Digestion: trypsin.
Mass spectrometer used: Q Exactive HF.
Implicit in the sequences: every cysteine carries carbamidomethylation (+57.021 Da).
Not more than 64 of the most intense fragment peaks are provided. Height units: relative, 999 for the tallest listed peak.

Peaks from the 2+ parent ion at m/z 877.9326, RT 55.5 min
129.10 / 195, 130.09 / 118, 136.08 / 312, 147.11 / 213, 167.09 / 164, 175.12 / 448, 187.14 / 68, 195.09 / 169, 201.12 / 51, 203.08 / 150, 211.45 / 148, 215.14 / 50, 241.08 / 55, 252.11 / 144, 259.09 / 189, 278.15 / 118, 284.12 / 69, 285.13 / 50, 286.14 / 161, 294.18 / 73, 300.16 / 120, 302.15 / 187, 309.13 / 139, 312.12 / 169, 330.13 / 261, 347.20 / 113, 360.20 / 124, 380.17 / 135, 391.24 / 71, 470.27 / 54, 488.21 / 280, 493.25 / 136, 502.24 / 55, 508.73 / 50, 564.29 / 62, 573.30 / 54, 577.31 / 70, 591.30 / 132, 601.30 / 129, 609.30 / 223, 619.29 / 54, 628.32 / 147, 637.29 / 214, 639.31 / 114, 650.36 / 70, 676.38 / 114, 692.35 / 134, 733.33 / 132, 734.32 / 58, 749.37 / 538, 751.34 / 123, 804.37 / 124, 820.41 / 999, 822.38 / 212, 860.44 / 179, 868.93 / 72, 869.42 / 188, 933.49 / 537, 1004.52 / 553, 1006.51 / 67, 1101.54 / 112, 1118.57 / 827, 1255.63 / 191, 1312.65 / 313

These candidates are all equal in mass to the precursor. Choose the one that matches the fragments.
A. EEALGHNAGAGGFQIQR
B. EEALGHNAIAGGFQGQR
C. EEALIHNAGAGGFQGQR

Pick B, EEALGHNAIAGGFQGQR. Totals of matched b and y ions: 12 for A, 17 for B and 9 for C.

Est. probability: 99%
Fragment assignments: int(GH-CO) 167.09 | y_1 175.12 | int(GH) 195.09 | b_2-H2O 241.08 | int(HN) 252.11 | b_2 259.09 | int(GHN) 309.13 | b_3-H2O 312.12 | b_3 330.13 | y_3 360.20 | int(GHNA) 380.17 | a_6 609.30 | b_6-H2O 619.29 | y_12(2+) 628.32 | b_6 637.29 | y_6 692.35 | b_7-H2O 733.33 | b_7-NH3 734.32 | y_7 749.37 | b_7 751.34 | b_8-H2O 804.37 | y_8 820.41 | b_8 822.38 | precursor-H2O(2+) 868.93 | precursor-NH3(2+) 869.42 | y_9 933.49 | y_10 1004.52 | b_10 1006.51 | y_11-NH3 1101.54 | y_11 1118.57 | y_12 1255.63 | y_13 1312.65